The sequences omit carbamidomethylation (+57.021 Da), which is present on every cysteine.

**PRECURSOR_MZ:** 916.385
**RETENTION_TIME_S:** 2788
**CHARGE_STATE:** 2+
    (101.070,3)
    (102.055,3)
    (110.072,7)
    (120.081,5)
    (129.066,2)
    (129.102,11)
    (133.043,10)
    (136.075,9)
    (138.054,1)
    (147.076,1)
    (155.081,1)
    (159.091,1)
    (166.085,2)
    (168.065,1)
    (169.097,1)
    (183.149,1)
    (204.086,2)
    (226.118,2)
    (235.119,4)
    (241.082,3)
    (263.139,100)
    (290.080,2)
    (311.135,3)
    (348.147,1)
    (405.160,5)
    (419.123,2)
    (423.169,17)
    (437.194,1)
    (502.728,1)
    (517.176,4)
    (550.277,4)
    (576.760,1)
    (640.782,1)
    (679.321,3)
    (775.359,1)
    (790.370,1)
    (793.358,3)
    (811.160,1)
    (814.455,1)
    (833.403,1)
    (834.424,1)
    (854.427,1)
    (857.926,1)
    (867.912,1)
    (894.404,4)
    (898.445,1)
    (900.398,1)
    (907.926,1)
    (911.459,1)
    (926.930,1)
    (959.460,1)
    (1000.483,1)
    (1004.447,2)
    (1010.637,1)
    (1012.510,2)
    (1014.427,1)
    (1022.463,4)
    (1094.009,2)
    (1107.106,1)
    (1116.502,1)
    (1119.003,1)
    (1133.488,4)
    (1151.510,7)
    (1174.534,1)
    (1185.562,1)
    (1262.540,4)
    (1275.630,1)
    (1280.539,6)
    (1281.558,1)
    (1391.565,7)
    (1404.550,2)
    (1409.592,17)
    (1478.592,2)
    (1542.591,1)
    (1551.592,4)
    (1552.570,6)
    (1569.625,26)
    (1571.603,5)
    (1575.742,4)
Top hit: HPMAIENTQEEECPF
Est. probability: 99%
Mods: only the fixed ones
Elemental formula: C77H114N20O28S2
Monoisotopic mass: 1830.7553 Da
Protein: Trefoil factor 1 (Tff1, Q08423)
Species: Mus musculus
Neutral mass: 1830.755 Da
Annotated peaks: Imm-Q (101.070); Imm-E (102.055); Imm-H (110.072); Imm-F (120.081); Imm-C(cam) (133.043); y1 (166.085); b2 (235.119); y2 (263.139); internal-EC (290.080); b3-H2O (348.147); y3-H2O (405.160); internal-EEC (419.123); y3 (423.169); b4 (437.194); b9-H2O++ (502.728); b5 (550.277); b11++ (640.782); b6 (679.321); b7-H2O (775.359); b7 (793.358); b8 (894.404); b9-H2O (1004.447); b9 (1022.463); b10-H2O (1133.488); b10 (1151.510); b11-H2O (1262.540); b11 (1280.539); b12-H2O (1391.565); b12 (1409.592); b13-H2O (1551.592); b13-NH3 (1552.570); b13 (1569.625)

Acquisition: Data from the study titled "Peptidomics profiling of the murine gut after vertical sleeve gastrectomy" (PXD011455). The sample comes from Mus musculus. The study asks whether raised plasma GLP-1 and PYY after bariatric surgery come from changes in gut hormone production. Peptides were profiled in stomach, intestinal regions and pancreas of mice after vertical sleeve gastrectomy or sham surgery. Experimental condition: extract: 80% acetonitrile supernatant, HLB solid phase extraction, reduced and alkylated peptides. There was no protease digestion in this experiment. Which instrument? Q Exactive.